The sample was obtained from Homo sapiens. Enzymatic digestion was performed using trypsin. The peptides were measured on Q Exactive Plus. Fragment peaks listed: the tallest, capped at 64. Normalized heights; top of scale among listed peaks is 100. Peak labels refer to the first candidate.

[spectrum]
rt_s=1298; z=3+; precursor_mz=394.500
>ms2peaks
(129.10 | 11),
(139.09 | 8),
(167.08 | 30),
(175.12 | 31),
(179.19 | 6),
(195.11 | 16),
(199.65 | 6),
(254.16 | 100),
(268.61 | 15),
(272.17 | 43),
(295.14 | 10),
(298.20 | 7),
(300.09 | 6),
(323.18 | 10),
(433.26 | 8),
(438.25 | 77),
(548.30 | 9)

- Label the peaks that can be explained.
  b2 254.16
y4-H3PO4 438.25
y2 272.17
y1 175.12
y4^2 268.61
b3-H3PO4 323.18
b5-H3PO4 548.30

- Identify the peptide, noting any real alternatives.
  RPS(+79.97)PQPS(+79.97)PR
Confidence: 99%